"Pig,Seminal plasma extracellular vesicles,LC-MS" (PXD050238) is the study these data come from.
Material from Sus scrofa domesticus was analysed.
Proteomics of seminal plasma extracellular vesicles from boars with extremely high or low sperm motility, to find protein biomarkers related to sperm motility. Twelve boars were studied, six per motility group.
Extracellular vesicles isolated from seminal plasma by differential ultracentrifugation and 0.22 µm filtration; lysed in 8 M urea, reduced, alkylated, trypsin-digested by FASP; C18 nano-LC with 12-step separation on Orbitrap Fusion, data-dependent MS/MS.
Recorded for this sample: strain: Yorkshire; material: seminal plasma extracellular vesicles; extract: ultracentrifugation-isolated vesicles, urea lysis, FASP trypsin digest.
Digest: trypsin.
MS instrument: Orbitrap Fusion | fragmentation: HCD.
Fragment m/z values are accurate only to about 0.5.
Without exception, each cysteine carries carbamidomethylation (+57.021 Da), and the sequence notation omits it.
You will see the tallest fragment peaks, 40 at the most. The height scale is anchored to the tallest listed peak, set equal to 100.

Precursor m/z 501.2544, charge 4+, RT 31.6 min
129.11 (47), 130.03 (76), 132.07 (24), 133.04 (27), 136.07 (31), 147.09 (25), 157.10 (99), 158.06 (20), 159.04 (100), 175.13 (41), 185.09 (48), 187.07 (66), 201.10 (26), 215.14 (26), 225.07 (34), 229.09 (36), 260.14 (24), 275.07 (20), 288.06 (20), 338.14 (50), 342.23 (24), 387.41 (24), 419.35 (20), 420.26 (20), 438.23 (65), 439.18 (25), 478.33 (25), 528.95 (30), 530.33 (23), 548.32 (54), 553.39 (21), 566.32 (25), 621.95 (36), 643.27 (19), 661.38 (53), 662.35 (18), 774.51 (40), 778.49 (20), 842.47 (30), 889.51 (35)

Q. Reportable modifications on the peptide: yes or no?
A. Yes. On the peptide: oxidation on M12.

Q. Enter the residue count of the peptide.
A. The peptide has 17 residues.

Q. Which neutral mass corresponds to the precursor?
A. Applying (m/z − 1.00728) × 4 yields 2000.988 Da.

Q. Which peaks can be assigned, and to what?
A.
m/z 147.09: y1
m/z 438.23: y4
m/z 566.32: y5
m/z 842.47: y7
m/z 478.33: y8^2
m/z 528.95: y9^2
m/z 621.95: y10^2
m/z 185.09: b2
m/z 661.38: b6
m/z 129.11: y1-18
m/z 420.26: y4-18
m/z 548.32: y5-18
m/z 643.27: b6-18
m/z 157.10: a2
m/z 159.04: W immonium
m/z 439.18: y4 iso1
m/z 662.35: b6 iso1

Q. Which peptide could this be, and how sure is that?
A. ALTTNCVWTIEM[Oxidation]KPGHK
How sure: 0.99
Alternative assignments: n/a

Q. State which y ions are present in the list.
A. y1, y4, y5, y7, y8, y9 and y10.

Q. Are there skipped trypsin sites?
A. The peptide contains none.

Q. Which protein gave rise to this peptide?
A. Seminal plasma sperm motility inhibitor (SPMI, Q28920), residues 46 to 62; the same sequence is also encoded elsewhere (other genes: 13).

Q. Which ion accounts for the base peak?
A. That peak, m/z 159.04, is W immonium: the immonium ion of tryptophan.